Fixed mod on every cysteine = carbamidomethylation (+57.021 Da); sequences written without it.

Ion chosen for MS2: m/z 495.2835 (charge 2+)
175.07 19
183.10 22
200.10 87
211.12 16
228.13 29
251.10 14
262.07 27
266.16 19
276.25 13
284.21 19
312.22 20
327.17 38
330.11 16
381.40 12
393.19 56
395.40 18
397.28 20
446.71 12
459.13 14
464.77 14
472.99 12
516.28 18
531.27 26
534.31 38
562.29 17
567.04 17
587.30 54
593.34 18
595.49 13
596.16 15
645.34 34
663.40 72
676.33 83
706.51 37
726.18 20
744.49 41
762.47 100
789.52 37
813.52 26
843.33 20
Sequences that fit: {"NLVEHIHK": "high, 99%"}
Modified residues: none; Molecular formula: C44H72N14O12; Calculated monoisotopic mass: 988.5454 Da; Explained intensity: 43%; Bonds covered: 6 of 7; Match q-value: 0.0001; Neutral mass: 988.552 Da; Residues whose order the peaks leave open: N1-L2
What each peak is: y6 at 762.47, a2 at 200.10, y5 at 663.40, b3 at 327.17, y4 at 534.31, b6 at 706.51, b2 at 228.13, b7 at 843.33, y3 at 397.28, y2-H2O at 266.16, y2 at 284.21, b5 at 593.34, b2-NH3 at 211.12

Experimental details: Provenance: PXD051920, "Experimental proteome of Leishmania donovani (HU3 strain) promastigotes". Taxonomy: Leishmania donovani. Conditions of this sample: strain: HU3; material: promastigote cells; time: mid-logarithmic growth phase; medium: RPMI with 10% fetal bovine serum and hemin. enzyme=trypsin. The experiment used LTQ Orbitrap Velos as its mass spectrometer. MS2 resolution: low (0.5 m/z tolerance).